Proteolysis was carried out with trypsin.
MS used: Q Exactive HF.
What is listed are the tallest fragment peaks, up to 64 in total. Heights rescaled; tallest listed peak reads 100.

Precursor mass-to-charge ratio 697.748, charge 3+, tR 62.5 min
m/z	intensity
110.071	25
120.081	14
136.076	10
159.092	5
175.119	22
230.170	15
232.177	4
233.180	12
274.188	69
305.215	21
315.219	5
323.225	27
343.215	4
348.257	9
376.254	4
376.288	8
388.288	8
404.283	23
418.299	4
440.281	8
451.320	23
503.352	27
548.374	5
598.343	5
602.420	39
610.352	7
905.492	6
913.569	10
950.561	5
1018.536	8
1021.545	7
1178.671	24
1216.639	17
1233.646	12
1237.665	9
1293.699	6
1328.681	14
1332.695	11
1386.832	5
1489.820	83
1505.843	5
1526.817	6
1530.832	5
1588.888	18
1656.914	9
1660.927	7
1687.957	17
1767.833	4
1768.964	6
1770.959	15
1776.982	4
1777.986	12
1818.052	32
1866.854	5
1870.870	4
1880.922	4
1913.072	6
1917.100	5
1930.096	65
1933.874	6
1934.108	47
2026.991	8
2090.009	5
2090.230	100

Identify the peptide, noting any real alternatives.
1. (tmtpro)-VVVPVDVEK(tmtpro)EDVR - very high

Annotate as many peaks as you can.
- 175.119: y1+
- 274.188: y2+
- 950.561: y5+
- 1178.671: y7+
- 1293.699: y8+
- 1489.820: y10+
- 1588.888: y11+
- 1687.957: y12+
- 404.283: b1+
- 503.352: b2+
- 602.420: b3+
- 913.569: b6+
- 1818.052: b11+
- 376.288: a1+
- 305.215: whole tag

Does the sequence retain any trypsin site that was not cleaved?
Missed cleavages: 1; C-terminal to K9.